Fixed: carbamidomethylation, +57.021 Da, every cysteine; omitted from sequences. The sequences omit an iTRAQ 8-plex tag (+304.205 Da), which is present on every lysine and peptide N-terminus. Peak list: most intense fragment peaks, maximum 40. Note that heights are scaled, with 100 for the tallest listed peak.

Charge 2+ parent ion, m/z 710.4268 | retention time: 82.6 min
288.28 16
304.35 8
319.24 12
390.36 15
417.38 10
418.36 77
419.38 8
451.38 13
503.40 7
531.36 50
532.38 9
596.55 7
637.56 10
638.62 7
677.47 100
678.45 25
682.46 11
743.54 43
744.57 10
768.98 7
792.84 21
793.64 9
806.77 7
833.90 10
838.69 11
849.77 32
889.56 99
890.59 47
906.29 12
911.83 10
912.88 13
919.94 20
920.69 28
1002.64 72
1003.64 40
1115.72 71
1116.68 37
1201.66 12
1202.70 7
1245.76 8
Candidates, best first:
- LLPDFLLER (99%)
Modified residues: only the fixed ones | Formula: C60[13C]7H110N15[15N]O17 | Theoretical neutral mass: 1418.8440 Da | Intensity explained: 54% | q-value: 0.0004 | Protein match: Interferon-related developmental regulator 2 (Ifrd2, Q0ZFS6) | Location: 107-115
Annotated peaks: 304.35 y2, 390.36 a1, 417.38 y3, 418.36 b1, 419.38 b1 isotope, 503.40 a2, 531.36 b2, 532.38 b2 isotope, 677.47 y5, 678.45 y5 isotope, 743.54 b4, 744.57 b4 isotope, 889.56 y7, 1002.64 y8, 1245.76 b8

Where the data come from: The sample originates from Rattus rattus. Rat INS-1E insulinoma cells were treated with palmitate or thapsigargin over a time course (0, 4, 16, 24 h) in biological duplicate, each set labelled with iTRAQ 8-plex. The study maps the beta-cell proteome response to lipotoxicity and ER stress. Conditions of this sample: material: INS-1E insulinoma cells; strain: INS-1E. Peptides were produced with trypsin as the protease. Acquisition: CID on LTQ Orbitrap Velos. Fragment tolerance: 0.5 m/z.